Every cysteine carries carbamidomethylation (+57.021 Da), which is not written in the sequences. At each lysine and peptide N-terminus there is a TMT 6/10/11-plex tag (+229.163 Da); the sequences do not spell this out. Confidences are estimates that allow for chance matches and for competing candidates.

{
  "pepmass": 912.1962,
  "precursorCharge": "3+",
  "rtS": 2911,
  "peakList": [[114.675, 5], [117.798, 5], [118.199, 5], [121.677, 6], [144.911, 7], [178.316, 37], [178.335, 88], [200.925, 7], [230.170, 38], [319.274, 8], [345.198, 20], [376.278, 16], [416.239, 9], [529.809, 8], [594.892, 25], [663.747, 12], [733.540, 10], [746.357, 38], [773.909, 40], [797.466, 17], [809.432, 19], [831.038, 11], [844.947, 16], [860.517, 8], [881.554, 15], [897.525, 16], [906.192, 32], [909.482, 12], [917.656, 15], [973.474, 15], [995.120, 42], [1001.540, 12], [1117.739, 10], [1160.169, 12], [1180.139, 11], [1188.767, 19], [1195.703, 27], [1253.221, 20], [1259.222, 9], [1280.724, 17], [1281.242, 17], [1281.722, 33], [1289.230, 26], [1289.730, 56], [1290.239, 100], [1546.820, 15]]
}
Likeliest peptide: DATNDQVTKDAAEAIKK (0.99)
Mods: only the fixed ones; Formula: C107[13C]16H208N26[15N]4O38; Calculated monoisotopic mass: 2733.5684 Da; Share of listed intensity explained: 50%; Bonds covered: 11 of 16; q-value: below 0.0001; Protein: Isocitrate dehydrogenase [NADP] cytoplasmic (IDH1, O75874); Residues: 50-66
Assignments:
y12²⁺ 995.12
b10²⁺ 773.91
tag ion 230.17
b5 746.36
precursor-H2O³⁺ 906.19
y16²⁺ 1195.70
y7²⁺ 594.89
b1 345.20
b11²⁺ 809.43
y7 1188.77
y16³⁺ 797.47
b12²⁺ 844.95
y1 376.28
y10²⁺ 881.55
y4 917.66
b10 1546.82
b7 973.47
b15²⁺ 1001.54
b13²⁺ 909.48
y15²⁺ 1160.17
y9²⁺ 831.04
b16²⁺ 1180.14
y2 733.54
y6 1117.74
b2 416.24

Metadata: The specimen is from Homo sapiens. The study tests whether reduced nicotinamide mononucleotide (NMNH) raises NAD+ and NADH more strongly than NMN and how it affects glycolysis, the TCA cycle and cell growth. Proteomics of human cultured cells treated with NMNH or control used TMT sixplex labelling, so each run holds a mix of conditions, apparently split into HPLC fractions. Conditions of this sample: material: cultured cells. The digestion used trypsin. The instrument was Orbitrap Fusion Lumos, and the fragmentation method was HCD.